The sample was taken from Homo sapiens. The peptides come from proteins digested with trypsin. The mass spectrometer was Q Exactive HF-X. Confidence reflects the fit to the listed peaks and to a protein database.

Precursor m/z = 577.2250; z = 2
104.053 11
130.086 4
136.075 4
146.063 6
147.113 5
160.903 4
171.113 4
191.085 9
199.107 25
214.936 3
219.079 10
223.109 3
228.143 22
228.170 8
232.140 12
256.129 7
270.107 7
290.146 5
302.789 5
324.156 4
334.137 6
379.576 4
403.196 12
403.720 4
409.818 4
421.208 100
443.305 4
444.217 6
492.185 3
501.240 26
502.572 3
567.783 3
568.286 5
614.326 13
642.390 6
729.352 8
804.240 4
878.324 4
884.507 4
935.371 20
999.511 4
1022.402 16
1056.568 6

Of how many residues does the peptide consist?
11 residues long.

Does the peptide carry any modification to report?
Yes, namely methylthio (MMTS) blocking on C4.

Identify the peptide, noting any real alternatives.
MSGC(+45.99)DLGPDGR (prob. 0.99)

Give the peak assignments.
imm(M) (104.053) | a2 (191.085) | b2 (219.079) | y2 (232.140) | int GPD (270.107) | y4 (444.217) | y5 (501.240) | y6 (614.326) | y7 (729.352) | y9 (935.371) | y10 (1022.402)

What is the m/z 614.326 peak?
Ion y6 is the peak at m/z 614.326: the last 6 residues (LGPDGR), charge 1+.

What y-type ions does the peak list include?
y2, y4, y5, y6, y7, y9 and y10.

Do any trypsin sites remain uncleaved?
It has none.